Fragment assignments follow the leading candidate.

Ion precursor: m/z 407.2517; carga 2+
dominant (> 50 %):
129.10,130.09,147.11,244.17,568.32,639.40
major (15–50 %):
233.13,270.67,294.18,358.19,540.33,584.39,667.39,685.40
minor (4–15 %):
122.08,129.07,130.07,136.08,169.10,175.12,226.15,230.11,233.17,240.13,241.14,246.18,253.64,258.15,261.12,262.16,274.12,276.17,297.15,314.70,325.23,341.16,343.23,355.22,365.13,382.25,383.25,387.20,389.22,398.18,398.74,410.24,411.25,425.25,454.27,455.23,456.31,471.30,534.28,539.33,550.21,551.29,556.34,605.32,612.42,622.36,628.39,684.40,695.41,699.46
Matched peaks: 147.11 [y1]; 246.18 [y2]; 456.31 [y4]; 612.42 [y5]; 699.46 [y6]; 358.19 [b3]; 455.23 [b4]; 568.32 [b5]; 667.39 [b6]; 129.10 [y1-18]; 130.09 [y1-17]; 341.16 [b3-17]; 551.29 [b5-17]; 540.33 [a5]; 639.40 [a6]; 398.74 [prec-17^2]
Candidate: NSRPLVK (confident, 99%)
Formula: C35H64N12O10 | Calculated mass: 812.4868 Da | Precursor error: +2.5 ppm | Source protein: Ubiquitin recognition factor in ER-associated degradation protein 1 (Ufd1, P70362) | Species: Mus musculus | Observed mass: 812.489 Da

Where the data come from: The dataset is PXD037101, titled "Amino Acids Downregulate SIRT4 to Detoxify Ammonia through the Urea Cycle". The sample was sourced from Mus musculus. The study asks how amino acids regulate ammonia removal and shows that SIRT4 removes lysine carbamylation from ornithine transcarbamylase (OTC K307) to inactivate it. These two runs are carbamyl-lysine-enriched peptide analyses of mouse liver, used to screen for carbamylated proteins. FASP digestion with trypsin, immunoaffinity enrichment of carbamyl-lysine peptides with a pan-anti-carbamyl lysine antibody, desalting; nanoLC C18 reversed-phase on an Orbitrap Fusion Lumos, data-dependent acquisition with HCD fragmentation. Protease for the digest: trypsin. The measurements used Orbitrap Fusion Lumos as the mass spectrometer and HCD for fragmentation.